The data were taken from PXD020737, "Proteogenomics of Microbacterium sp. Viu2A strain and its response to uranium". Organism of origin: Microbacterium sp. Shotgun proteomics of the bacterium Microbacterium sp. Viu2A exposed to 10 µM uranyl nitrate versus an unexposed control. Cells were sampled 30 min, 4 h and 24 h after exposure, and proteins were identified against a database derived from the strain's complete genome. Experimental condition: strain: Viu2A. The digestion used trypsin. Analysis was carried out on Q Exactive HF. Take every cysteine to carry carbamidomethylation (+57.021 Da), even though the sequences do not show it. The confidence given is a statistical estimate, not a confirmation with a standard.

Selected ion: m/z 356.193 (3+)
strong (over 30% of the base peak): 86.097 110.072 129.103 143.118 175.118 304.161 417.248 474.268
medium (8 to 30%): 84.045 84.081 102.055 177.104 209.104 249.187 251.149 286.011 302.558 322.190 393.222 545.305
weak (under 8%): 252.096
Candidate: ALHAEAGLER - near certain
Modified residues: none | Elemental formula: C45H75N15O15 | Calculated monoisotopic mass: 1065.5567 Da | Matched intensity: 77% | Cleavages seen: 7 of 9 | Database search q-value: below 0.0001 | Precursor neutral mass: 1065.557 Da
Annotation:
m/z 175.12: y1 +R
m/z 304.16: y2 +E
m/z 417.25: y3 +L
m/z 474.27: y4 +G
m/z 545.31: y5 +A
m/z 322.19: b3 +ALH
m/z 393.22: b4 +A
m/z 209.10: internal HA
m/z 251.15: internal LH
m/z 84.05: imm. E-H2O
m/z 86.10: imm. L/I
m/z 102.06: imm. E
m/z 110.07: imm. H